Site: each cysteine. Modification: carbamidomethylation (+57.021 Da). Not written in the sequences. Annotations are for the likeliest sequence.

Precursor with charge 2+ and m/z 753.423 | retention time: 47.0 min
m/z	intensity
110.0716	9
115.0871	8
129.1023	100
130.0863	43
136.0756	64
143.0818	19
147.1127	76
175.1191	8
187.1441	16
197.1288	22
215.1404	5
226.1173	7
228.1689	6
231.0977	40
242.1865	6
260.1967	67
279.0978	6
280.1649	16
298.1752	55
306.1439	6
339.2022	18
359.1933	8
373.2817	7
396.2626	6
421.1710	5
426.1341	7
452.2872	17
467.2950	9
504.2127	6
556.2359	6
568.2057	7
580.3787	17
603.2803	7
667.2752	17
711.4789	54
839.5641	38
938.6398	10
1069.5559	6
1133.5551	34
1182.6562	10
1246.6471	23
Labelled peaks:
* 147.1127 = y1 +K
* 260.1967 = y2 +I
* 373.2817 = y3 +I
* 711.4789 = y7
* 839.5641 = y8 +K
* 938.6398 = y9 +V
* 143.0818 = b2 +AA
* 306.1439 = b3 +Y
* 421.1710 = b4 +D
* 568.2057 = b5 +M(ox)
* 667.2752 = b6 +V
* 1133.5551 = b11
* 1246.6471 = b12 +I
* 129.1023 = y1-18
* 130.0863 = y1-17
* 242.1865 = y2-18
* 603.2803 = b6-64
* 1182.6562 = b12-64
* 115.0871 = a2
* 228.1689 = int(VK)
* 279.0978 = int(YD)
* 339.2022 = int(PAVA)
* 396.2626 = int(VKPA)
* 426.1341 = int(YDM(ox))
* 452.2872 = int(PAVAI)
* 136.0756 = Y immonium
Potential peptides:
  AAYDM(ox)VKPAVAIIK, probability 0.99
Mods: oxidation on M5
Formula: C69H116N16O19S
Calculated mass: 1504.8323 Da
Cleavages seen: 9 of 13
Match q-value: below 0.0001
Precursor neutral mass: 1504.831 Da
Order not shown by the fragments: P8-A11

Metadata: Sampled organism(s): Microbacterium sp. Recorded for this sample: strain: HG3. Protein cleavage by trypsin. Measurements were performed with Q Exactive HF as the instrument.